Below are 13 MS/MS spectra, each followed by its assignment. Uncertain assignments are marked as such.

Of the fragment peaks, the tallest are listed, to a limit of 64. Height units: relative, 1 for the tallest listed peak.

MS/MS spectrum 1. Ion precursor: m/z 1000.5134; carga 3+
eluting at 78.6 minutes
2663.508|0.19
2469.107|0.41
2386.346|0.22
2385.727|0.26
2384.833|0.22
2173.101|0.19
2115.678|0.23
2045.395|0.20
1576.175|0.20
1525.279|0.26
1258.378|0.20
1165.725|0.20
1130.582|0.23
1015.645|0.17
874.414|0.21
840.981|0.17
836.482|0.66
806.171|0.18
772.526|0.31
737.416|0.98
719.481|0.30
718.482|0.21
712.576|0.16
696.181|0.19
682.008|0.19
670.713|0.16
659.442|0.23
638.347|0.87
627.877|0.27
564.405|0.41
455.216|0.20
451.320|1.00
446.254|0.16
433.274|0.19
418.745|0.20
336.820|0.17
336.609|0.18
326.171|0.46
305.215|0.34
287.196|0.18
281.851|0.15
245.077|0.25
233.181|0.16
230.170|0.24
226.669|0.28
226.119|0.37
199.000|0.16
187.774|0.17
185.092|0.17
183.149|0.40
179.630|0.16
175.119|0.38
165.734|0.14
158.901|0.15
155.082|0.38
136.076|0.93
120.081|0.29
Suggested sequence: [TMTpro]-GFEVVYMTEPIDEYCVQQLK[TMTpro] - good
Stretches of unproven order: G1-E3, Y6-M7, T8-Q18
Annotation:
2663.508|0.19 unknown
2469.107|0.41 unknown
2386.346|0.22 unknown
2385.727|0.26 unknown
2384.833|0.22 unknown
2173.101|0.19 unknown
2115.678|0.23 unknown
2045.395|0.20 unknown
1576.175|0.20 unknown
1525.279|0.26 unknown
1258.378|0.20 unknown
1165.725|0.20 unknown
1130.582|0.23 b7
1015.645|0.17 unknown
874.414|0.21 unknown
840.981|0.17 unknown
836.482|0.66 b5
806.171|0.18 unknown
772.526|0.31 unknown
737.416|0.98 b4
719.481|0.30 unknown
718.482|0.21 unknown
712.576|0.16 unknown
696.181|0.19 unknown
682.008|0.19 unknown
670.713|0.16 unknown
659.442|0.23 unknown
638.347|0.87 b3
627.877|0.27 unknown
564.405|0.41 y2
455.216|0.20 int(EPID)
451.320|1.00 y1
446.254|0.16 unknown
433.274|0.19 unknown
418.745|0.20 unknown
336.820|0.17 unknown
336.609|0.18 unknown
326.171|0.46 int(PID)
305.215|0.34 whole tag
287.196|0.18 unknown
281.851|0.15 unknown
245.077|0.25 unknown
233.181|0.16 unknown
230.170|0.24 unknown
226.669|0.28 unknown
226.119|0.37 unknown
199.000|0.16 unknown
187.774|0.17 unknown
185.092|0.17 unknown
183.149|0.40 unknown
179.630|0.16 unknown
175.119|0.38 unknown
165.734|0.14 unknown
158.901|0.15 unknown
155.082|0.38 unknown
136.076|0.93 immonium Y
120.081|0.29 immonium F

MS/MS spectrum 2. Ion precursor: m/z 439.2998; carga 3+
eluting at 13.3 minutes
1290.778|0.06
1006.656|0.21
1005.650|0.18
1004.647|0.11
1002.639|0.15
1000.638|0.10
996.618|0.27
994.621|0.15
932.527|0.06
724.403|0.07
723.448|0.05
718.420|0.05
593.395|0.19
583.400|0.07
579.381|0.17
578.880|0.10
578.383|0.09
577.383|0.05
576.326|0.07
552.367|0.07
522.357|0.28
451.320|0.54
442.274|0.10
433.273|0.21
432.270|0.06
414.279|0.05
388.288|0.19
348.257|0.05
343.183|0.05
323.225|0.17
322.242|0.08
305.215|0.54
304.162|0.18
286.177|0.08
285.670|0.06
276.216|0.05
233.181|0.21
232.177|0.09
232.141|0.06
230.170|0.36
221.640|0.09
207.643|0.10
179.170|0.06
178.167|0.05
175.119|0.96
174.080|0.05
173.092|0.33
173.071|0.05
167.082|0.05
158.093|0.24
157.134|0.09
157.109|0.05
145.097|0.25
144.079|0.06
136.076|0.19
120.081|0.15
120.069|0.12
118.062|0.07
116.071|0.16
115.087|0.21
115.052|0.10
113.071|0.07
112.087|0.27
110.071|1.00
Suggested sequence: no confident match

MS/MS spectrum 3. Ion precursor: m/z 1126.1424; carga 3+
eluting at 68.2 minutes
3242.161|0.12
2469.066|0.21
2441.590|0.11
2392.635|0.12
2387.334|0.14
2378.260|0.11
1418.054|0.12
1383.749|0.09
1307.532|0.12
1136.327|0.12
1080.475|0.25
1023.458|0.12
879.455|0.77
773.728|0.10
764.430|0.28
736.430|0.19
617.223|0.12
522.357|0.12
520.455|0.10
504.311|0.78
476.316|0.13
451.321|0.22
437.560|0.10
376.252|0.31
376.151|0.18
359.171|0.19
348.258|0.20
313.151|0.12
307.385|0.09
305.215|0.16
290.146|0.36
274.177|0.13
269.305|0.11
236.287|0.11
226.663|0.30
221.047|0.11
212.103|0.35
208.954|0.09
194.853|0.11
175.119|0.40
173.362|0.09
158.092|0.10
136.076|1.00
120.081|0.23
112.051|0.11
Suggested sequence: unassigned

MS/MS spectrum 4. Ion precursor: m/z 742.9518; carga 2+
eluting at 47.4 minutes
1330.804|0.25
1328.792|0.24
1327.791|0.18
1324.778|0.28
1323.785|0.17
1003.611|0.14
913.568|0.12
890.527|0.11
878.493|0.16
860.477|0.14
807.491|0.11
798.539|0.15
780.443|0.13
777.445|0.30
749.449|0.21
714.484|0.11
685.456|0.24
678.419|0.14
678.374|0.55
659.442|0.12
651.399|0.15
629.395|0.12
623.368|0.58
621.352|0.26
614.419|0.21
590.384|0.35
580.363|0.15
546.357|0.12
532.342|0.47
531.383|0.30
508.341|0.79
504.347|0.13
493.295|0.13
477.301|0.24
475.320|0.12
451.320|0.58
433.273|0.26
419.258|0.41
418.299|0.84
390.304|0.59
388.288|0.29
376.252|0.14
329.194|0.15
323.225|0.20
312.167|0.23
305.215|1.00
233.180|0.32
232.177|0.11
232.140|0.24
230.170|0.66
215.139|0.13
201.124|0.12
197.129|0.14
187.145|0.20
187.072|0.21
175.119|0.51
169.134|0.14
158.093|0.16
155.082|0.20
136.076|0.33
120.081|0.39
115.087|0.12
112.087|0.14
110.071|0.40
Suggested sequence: [TMTpro]-QLLLTSPVPGR - tentative
Annotation:
1330.804|0.25 unknown
1328.792|0.24 unknown
1327.791|0.18 unknown
1324.778|0.28 unknown
1323.785|0.17 unknown
1003.611|0.14 unknown
913.568|0.12 unknown
890.527|0.11 unknown
878.493|0.16 unknown
860.477|0.14 unknown
807.491|0.11 unknown
798.539|0.15 unknown
780.443|0.13 unknown
777.445|0.30 unknown
749.449|0.21 unknown
714.484|0.11 unknown
685.456|0.24 unknown
678.419|0.14 unknown
678.374|0.55 unknown
659.442|0.12 b3
651.399|0.15 unknown
629.395|0.12 unknown
623.368|0.58 unknown
621.352|0.26 unknown
614.419|0.21 unknown
590.384|0.35 unknown
580.363|0.15 unknown
546.357|0.12 b2
532.342|0.47 unknown
531.383|0.30 unknown
508.341|0.79 unknown
504.347|0.13 unknown
493.295|0.13 unknown
477.301|0.24 unknown
475.320|0.12 unknown
451.320|0.58 unknown
433.273|0.26 b1
419.258|0.41 unknown
418.299|0.84 unknown
390.304|0.59 unknown
388.288|0.29 unknown
376.252|0.14 unknown
329.194|0.15 y3
323.225|0.20 unknown
312.167|0.23 y3-NH3
305.215|1.00 whole tag
233.180|0.32 unknown
232.177|0.11 unknown
232.140|0.24 y2
230.170|0.66 unknown
215.139|0.13 unknown
201.124|0.12 unknown
197.129|0.14 unknown
187.145|0.20 unknown
187.072|0.21 unknown
175.119|0.51 y1
169.134|0.14 unknown
158.093|0.16 y1-NH3
155.082|0.20 unknown
136.076|0.33 unknown
120.081|0.39 unknown
115.087|0.12 unknown
112.087|0.14 immonium R-NH3
110.071|0.40 unknown

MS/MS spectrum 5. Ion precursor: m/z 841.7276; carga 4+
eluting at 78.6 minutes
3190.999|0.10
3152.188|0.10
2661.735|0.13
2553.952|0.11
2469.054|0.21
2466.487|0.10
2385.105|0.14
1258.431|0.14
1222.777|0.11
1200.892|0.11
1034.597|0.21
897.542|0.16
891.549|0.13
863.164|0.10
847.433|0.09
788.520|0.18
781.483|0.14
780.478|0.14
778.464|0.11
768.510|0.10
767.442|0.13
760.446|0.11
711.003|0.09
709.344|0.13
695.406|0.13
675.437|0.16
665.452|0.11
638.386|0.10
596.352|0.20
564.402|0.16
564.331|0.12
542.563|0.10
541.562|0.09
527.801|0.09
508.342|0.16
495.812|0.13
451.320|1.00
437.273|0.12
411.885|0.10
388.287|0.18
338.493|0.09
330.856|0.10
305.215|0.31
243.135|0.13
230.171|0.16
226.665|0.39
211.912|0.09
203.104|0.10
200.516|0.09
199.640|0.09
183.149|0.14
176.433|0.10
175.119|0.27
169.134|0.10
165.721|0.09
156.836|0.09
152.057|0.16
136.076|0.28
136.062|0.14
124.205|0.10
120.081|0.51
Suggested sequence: not identified

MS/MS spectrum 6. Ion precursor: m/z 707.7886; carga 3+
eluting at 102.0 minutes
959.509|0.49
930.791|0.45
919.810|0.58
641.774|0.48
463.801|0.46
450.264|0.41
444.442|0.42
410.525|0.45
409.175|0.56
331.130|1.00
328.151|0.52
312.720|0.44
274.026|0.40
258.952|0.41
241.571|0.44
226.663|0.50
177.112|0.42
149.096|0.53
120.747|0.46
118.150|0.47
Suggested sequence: unknown

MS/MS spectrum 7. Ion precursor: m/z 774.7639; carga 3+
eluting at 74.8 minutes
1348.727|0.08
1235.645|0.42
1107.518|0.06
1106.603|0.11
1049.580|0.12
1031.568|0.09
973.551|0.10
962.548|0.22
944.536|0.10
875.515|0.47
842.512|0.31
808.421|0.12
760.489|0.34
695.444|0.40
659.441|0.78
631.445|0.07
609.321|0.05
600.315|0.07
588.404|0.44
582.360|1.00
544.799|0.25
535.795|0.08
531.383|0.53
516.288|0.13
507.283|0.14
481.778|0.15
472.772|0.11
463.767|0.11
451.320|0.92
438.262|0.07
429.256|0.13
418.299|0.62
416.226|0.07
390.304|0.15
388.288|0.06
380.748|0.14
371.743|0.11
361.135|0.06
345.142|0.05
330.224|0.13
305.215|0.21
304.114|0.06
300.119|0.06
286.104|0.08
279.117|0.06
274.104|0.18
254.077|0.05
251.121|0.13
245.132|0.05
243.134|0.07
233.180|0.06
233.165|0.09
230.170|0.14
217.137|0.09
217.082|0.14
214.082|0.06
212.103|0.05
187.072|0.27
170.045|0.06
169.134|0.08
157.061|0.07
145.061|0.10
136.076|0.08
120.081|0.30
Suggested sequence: no peptide assigned

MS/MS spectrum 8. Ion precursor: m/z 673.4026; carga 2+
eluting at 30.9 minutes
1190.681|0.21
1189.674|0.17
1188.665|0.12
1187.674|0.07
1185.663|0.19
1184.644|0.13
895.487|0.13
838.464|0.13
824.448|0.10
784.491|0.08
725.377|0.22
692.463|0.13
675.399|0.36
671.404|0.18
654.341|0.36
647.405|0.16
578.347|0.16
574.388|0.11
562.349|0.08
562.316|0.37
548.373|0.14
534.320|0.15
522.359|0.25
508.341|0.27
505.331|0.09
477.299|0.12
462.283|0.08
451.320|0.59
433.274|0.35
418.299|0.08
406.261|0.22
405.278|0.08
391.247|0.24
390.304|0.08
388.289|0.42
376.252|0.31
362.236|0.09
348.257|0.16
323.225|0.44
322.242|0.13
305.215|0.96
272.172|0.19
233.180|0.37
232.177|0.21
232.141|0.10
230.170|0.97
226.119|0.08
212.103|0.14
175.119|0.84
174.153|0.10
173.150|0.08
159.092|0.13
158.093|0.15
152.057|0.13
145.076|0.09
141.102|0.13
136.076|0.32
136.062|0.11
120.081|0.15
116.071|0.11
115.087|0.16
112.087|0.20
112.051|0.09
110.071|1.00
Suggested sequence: [TMTpro]-AYDAVAK[TMTpro] - tentative
Annotation:
1190.681|0.21 unknown
1189.674|0.17 unknown
1188.665|0.12 unknown
1187.674|0.07 unknown
1185.663|0.19 unknown
1184.644|0.13 unknown
895.487|0.13 b6
838.464|0.13 unknown
824.448|0.10 b5
784.491|0.08 unknown
725.377|0.22 b4
692.463|0.13 y4
675.399|0.36 unknown
671.404|0.18 unknown
654.341|0.36 b3
647.405|0.16 unknown
578.347|0.16 unknown
574.388|0.11 unknown
562.349|0.08 unknown
562.316|0.37 unknown
548.373|0.14 unknown
534.320|0.15 unknown
522.359|0.25 y2
508.341|0.27 unknown
505.331|0.09 y2-NH3
477.299|0.12 unknown
462.283|0.08 unknown
451.320|0.59 y1
433.274|0.35 unknown
418.299|0.08 unknown
406.261|0.22 unknown
405.278|0.08 unknown
391.247|0.24 unknown
390.304|0.08 unknown
388.289|0.42 unknown
376.252|0.31 b1
362.236|0.09 unknown
348.257|0.16 a1
323.225|0.44 unknown
322.242|0.13 unknown
305.215|0.96 whole tag
272.172|0.19 unknown
233.180|0.37 unknown
232.177|0.21 unknown
232.141|0.10 unknown
230.170|0.97 unknown
226.119|0.08 unknown
212.103|0.14 unknown
175.119|0.84 unknown
174.153|0.10 unknown
173.150|0.08 unknown
159.092|0.13 unknown
158.093|0.15 unknown
152.057|0.13 unknown
145.076|0.09 unknown
141.102|0.13 unknown
136.076|0.32 immonium Y
136.062|0.11 unknown
120.081|0.15 unknown
116.071|0.11 unknown
115.087|0.16 unknown
112.087|0.20 unknown
112.051|0.09 unknown
110.071|1.00 unknown

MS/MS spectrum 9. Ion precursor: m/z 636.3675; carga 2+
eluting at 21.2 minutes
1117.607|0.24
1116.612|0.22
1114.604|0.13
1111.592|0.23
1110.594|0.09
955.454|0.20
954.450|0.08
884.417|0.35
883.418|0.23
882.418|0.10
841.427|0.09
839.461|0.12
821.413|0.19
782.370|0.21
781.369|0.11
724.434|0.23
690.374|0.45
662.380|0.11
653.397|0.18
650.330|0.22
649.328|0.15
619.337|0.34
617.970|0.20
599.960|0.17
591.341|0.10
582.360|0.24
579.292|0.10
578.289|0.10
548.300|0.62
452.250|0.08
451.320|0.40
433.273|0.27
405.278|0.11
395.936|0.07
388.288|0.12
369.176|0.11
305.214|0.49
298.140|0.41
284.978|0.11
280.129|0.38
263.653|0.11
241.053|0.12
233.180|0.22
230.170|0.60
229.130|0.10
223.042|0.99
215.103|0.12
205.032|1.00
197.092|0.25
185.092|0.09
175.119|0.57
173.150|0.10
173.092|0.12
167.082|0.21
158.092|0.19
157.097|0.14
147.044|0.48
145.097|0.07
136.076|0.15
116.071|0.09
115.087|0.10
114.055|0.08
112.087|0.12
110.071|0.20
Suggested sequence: none found

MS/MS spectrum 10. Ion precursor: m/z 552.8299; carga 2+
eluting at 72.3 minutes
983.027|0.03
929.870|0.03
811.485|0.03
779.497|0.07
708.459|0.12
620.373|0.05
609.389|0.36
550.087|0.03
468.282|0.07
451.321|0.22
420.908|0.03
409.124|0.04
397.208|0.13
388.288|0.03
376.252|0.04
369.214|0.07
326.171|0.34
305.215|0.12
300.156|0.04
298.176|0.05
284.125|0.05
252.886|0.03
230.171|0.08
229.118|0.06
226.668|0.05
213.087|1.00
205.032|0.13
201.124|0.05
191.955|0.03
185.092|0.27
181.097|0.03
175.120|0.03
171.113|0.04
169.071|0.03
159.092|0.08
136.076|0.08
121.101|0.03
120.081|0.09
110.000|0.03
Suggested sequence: [Acetyl]-VSPATRK[TMTpro] - speculative
Annotation:
983.027|0.03 unknown
929.870|0.03 unknown
811.485|0.03 unknown
779.497|0.07 unknown
708.459|0.12 unknown
620.373|0.05 unknown
609.389|0.36 unknown
550.087|0.03 unknown
468.282|0.07 unknown
451.321|0.22 y1
420.908|0.03 unknown
409.124|0.04 unknown
397.208|0.13 b4
388.288|0.03 unknown
376.252|0.04 unknown
369.214|0.07 a4
326.171|0.34 b3
305.215|0.12 whole tag
300.156|0.04 unknown
298.176|0.05 a3
284.125|0.05 unknown
252.886|0.03 unknown
230.171|0.08 unknown
229.118|0.06 b2
226.668|0.05 unknown
213.087|1.00 unknown
205.032|0.13 unknown
201.124|0.05 a2
191.955|0.03 unknown
185.092|0.27 unknown
181.097|0.03 unknown
175.120|0.03 unknown
171.113|0.04 unknown
169.071|0.03 unknown
159.092|0.08 unknown
136.076|0.08 unknown
121.101|0.03 unknown
120.081|0.09 unknown
110.000|0.03 unknown

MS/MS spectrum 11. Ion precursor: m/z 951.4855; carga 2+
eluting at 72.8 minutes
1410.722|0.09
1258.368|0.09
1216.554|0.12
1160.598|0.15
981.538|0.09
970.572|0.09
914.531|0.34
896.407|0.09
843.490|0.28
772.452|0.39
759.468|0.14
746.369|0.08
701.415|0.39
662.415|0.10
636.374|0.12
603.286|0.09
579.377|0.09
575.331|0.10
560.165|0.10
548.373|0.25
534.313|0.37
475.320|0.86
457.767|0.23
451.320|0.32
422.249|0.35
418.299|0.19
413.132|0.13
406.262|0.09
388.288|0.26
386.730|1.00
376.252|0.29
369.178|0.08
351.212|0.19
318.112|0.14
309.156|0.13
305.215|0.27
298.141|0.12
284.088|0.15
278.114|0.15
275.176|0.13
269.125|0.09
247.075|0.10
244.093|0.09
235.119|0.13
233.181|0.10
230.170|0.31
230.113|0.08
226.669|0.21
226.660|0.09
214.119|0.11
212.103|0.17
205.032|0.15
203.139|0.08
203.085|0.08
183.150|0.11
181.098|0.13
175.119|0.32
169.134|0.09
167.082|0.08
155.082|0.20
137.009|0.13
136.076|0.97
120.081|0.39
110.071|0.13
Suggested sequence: not identified

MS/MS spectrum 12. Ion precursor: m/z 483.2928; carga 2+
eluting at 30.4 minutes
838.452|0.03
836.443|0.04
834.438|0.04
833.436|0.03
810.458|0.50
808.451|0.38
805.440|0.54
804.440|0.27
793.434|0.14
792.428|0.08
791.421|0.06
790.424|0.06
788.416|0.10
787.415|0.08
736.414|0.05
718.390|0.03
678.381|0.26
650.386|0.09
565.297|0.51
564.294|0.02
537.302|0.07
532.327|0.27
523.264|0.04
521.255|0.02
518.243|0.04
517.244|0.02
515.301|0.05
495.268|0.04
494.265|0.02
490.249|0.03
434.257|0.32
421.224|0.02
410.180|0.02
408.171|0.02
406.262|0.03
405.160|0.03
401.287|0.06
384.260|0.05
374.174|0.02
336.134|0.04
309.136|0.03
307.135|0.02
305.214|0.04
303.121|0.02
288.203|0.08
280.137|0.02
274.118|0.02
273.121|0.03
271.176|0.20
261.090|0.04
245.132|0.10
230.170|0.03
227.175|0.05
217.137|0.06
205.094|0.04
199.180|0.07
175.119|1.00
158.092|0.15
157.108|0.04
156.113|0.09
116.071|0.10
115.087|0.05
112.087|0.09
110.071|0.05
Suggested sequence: not identified

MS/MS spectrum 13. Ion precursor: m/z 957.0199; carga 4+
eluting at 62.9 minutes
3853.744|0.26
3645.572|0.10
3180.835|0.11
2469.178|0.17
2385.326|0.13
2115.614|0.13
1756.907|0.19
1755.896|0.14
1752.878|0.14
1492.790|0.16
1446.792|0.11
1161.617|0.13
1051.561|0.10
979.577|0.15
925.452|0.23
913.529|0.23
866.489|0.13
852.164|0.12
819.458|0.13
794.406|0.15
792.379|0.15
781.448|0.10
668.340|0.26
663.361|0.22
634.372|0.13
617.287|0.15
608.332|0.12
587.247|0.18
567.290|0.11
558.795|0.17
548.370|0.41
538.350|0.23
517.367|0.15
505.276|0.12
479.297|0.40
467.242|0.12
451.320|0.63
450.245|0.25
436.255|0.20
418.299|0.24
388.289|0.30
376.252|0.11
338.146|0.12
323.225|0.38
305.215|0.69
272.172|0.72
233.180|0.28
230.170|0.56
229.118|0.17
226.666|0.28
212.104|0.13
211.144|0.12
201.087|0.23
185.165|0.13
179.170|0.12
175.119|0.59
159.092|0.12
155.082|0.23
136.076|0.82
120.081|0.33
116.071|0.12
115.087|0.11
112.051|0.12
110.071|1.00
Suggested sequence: no peptide assigned

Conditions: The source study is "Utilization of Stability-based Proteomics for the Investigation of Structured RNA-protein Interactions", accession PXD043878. This one is from Homo sapiens. Conditions of this sample: strain: LNCaP; material: nuclear lysate. Digestion protease: trypsin. Mass spectrometer: Orbitrap Exploris 480. Fragmentation method: HCD.